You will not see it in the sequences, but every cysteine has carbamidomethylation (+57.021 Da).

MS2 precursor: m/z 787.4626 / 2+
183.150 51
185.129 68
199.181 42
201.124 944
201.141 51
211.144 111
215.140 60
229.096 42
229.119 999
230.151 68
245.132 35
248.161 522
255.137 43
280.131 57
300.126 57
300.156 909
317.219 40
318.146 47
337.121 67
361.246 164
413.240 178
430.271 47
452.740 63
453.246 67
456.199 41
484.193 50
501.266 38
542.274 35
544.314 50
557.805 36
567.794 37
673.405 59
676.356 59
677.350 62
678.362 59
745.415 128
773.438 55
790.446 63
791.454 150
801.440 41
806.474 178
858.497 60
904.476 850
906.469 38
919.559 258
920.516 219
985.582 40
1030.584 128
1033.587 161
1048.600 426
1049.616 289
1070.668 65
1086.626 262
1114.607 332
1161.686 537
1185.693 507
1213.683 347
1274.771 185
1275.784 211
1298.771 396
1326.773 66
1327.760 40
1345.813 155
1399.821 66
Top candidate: DLALIEINPLVITK and a sodium ion in place of a proton (+21.982 Da), position not fixed by the fragments
Reliability: 0.90
Other candidates: -
Measured neutral mass: 1572.911 Da
Ions assigned:
m/z 229.119: b2
m/z 201.124: a2
m/z 300.156: b3
m/z 904.476: b8
m/z 1161.686: y10
m/z 248.161: y2
m/z 1185.693: a11
m/z 1048.600: y9
m/z 1298.771: a12
m/z 1213.683: b11
m/z 1114.607: b10
m/z 1086.626: a10
m/z 1275.784: y11 isotope
m/z 1274.771: y11
m/z 413.240: b4
m/z 361.246: y3
m/z 1345.813: y12
m/z 1030.584: y9-H2O
m/z 211.144: PL internal
m/z 230.151: y2-H2O
m/z 185.129: LA internal
m/z 1326.773: b12
m/z 677.350: b6
m/z 215.140: IT internal
m/z 673.405: y12 2+
m/z 183.150: PL-CO internal

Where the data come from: Proteomics of empty E. coli prey bdelloplasts left after predation by a Bdellovibrio bacteriovorus mutant lacking the MIDAS adhesin gene bd0875. The aim was to show that predator proteins secreted during failed invasion remain in the dead prey. A single enriched sample was analysed. Urea denaturation, TCEP reduction, chloroacetamide alkylation, LysC and trypsin digestion, C18 stage-tip desalting; nanoLC (C18, 120 min gradient) on Q Exactive, DDA, HCD. Sample details: organism: Escherichia coli prey with Bdellovibrio bacteriovorus predator; strain: B. bacteriovorus HD100 Δbd0875 on E. coli S17-1; material: empty bdelloplasts enriched by Percoll gradient; genotype: predator deletion of bd0875 (MIDAS adhesin). The protease used was trypsin. Fragmentation: HCD; instrument: Q Exactive.